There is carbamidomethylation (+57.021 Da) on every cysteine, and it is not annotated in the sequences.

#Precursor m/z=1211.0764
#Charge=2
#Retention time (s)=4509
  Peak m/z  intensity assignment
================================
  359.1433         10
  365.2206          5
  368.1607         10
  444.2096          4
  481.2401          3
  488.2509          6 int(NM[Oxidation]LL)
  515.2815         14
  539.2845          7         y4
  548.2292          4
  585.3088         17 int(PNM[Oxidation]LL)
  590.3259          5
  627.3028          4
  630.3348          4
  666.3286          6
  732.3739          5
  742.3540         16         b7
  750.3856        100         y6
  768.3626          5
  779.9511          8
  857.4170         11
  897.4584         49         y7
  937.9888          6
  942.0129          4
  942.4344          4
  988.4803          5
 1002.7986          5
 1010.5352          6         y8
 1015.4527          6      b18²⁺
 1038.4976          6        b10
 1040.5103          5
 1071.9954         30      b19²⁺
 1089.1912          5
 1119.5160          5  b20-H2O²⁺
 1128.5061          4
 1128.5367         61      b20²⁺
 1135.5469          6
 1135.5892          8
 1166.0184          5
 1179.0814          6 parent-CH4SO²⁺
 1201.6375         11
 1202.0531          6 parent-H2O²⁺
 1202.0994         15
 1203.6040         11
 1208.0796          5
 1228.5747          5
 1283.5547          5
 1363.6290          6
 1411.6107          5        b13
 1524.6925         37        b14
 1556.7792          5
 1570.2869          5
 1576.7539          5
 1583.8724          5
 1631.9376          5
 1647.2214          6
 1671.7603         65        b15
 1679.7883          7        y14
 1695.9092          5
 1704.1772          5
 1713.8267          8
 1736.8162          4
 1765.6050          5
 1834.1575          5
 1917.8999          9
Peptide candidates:
1. AHTFLGDPAQEDEIFPNM[Oxidation]LLF: 0.90
Modifications: oxidation on M18
Calculated mass: 2420.1358 Da
Intensity explained: 60%
Specificity: one end was not made by the enzyme
Stretches of unproven order: A1-D7, P8-Q10, E11-E13, P16-N17

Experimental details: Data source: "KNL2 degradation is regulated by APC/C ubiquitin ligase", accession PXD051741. Sample species: Arabidopsis thaliana. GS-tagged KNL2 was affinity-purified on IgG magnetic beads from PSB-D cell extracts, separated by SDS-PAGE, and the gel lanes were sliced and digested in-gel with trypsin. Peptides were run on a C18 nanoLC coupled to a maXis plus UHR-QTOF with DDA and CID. The digesting enzyme was trypsin. The experiment used maXis as its mass spectrometer.